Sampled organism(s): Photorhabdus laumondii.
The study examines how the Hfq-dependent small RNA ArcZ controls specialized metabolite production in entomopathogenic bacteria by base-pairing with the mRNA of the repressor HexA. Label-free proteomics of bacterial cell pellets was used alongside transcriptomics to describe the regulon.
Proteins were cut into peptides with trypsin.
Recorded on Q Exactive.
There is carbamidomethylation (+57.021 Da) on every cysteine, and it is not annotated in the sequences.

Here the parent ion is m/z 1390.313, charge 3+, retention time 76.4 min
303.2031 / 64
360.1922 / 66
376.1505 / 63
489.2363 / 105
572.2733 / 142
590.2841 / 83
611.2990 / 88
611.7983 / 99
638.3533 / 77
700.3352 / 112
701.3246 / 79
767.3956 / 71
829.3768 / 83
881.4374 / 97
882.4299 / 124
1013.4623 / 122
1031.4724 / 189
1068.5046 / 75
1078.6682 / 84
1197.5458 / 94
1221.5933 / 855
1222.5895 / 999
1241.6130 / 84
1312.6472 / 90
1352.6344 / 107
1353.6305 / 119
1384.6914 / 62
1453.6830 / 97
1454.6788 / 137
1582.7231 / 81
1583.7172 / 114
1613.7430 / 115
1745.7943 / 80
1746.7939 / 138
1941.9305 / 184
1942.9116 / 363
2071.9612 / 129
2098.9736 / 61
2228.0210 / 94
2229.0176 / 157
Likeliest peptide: MPDGSVIETTPLAADDWEGIEPVYETMPGWNESTFGVK (confidence 90%)
Matched intensity: 77%; Cleavages seen: 17 of 37; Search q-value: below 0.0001; Protein: Adenylosuccinate synthetase 2 (purA2, Q7MAX9); Organism: Photorhabdus laumondii; Measured neutral mass: 4167.917 Da
Ion assignments:
303.20 → y3
638.35 → y6
767.40 → y7
881.44 → y8
1221.59 → y11
611.30 → y11 2+
1352.63 → y12
1453.68 → y13
1582.72 → y14
1745.79 → y15
700.34 → b7
829.38 → b8
1031.47 → b10
1241.61 → b12
1312.65 → b13
1613.74 → b16
2098.97 → b20
2228.02 → b21
1013.46 → b10-H2O
360.19 → PVY internal
489.24 → EPVY internal
590.28 → PVYET internal
611.80 → y11 2+ isotope
1222.59 → y11 isotope
1353.63 → y12 isotope
1454.68 → y13 isotope
1583.72 → y14 isotope
1746.79 → y15 isotope
2229.02 → b21 isotope